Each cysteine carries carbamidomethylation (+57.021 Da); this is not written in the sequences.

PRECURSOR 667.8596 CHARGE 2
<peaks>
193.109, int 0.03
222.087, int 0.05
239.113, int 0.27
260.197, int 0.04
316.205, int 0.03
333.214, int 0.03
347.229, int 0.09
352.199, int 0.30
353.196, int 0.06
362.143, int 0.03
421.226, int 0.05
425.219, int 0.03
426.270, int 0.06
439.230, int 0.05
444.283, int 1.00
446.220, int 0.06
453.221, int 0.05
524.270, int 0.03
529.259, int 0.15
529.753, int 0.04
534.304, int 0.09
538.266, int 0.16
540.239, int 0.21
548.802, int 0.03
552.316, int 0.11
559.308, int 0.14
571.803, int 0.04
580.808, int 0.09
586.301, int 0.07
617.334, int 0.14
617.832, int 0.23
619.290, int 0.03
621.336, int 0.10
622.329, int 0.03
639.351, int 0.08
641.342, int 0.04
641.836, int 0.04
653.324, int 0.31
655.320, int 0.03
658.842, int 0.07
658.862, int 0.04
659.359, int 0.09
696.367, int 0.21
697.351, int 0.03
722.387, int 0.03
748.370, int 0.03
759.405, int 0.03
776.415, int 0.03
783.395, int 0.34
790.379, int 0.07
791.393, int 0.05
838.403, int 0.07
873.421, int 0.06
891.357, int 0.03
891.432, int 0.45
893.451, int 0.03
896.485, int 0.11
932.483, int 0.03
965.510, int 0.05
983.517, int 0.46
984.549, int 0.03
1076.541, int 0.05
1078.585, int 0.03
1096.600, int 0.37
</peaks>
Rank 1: THLSLSHDPSLK, almost certain, 99%
Calculated monoisotopic mass: 1333.6990 Da
Assignments:
239.113: b(2)
260.197: y(2)
347.229: y(3)
352.199: b(3)
421.226: b(4)-H2O
426.270: y(4)-H2O
439.230: b(4)
444.283: y(4)
446.220: b(8)++
529.259: b(10)-H2O++
534.304: b(5)-H2O
538.266: b(10)++
548.802: y(10)++
552.316: b(5)
559.308: y(5)
617.334: y(11)++
621.336: b(6)-H2O
639.351: b(6)
696.367: y(6)
776.415: b(7)
783.395: y(7)
873.421: b(8)-H2O
891.432: b(8)
896.485: y(8)
965.510: y(9)-H2O
983.517: y(9)
1078.585: y(10)-H2O
1096.600: y(10)

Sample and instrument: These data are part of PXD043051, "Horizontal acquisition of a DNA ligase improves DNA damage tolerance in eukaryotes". Origin (species): Adineta vaga. Experimental condition: material: whole animal soluble protein extract. Protein digestion was performed with trypsin. The mass spectrometer was timsTOF Pro.